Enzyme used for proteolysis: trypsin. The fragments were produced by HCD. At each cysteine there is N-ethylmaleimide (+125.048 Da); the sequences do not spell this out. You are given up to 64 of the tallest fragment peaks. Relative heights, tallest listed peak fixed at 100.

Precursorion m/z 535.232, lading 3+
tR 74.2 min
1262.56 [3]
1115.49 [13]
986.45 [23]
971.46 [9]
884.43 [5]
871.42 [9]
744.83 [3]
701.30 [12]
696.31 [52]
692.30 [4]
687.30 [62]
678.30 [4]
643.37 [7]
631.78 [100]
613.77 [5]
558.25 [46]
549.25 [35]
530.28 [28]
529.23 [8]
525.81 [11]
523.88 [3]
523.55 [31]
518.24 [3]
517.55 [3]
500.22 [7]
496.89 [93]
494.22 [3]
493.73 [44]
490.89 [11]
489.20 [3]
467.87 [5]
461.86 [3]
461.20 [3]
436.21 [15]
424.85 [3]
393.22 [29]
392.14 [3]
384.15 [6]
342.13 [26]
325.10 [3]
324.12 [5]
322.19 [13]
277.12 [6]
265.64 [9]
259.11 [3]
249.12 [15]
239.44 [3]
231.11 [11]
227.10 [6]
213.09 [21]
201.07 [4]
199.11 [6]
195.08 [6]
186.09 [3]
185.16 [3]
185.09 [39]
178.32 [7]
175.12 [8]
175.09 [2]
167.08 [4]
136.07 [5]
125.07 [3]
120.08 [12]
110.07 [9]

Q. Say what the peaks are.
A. 110.07 imm H, 120.08 imm F, 175.12 y1, 185.09 a2, 195.08 b2-H2O, 199.11 internal PE-CO, 213.09 b2, 227.10 internal PE, 249.12 internal EF-CO, 259.11 internal EF-H2O, 265.64 y4^2+, 277.12 internal EF, 322.19 y2, 324.12 b3-H2O, 342.13 b3, 392.14 internal FED, 393.22 y3, 436.21 y6^2+, 461.20 a4, 489.20 b4, 493.73 y7^2+, 496.89 y11^3+, 529.23 p-H2O^3+, 530.28 y4, 549.25 y8-H2O^2+, 558.25 y8^2+, 631.78 y9^2+, 643.37 y5, 687.30 y10-H2O^2+, 696.31 y10^2+, 744.83 y11^2+, 871.42 y6, 986.45 y7, 1115.49 y8, 1262.56 y9

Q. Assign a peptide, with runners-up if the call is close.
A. DPEFEDCLHAFR
ID confidence: high, 99%